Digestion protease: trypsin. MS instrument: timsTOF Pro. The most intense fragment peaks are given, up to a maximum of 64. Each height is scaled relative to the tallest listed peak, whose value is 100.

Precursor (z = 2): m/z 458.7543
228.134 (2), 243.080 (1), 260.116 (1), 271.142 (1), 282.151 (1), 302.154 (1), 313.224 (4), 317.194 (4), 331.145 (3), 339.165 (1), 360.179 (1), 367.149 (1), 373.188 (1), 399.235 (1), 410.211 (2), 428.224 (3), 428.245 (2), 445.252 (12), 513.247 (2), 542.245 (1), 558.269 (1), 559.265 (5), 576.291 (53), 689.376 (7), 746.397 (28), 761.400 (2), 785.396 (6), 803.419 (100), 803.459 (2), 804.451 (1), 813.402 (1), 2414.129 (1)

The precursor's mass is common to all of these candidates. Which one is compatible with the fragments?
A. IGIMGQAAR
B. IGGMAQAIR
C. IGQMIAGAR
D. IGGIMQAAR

IGGIMQAAR, candidate D.

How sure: confident, 99%
Matched peaks:
- y8, 803.419
- y5, 576.291
- y7, 746.397
- y4, 445.252
- y6, 689.376
- y5-NH3, 559.265
- y3, 317.194
- y4-NH3, 428.224
- internal MQA, 331.145
- b3, 228.134
- internal GIM, 302.154
- internal IMQ, 373.188
- internal QAA, 271.142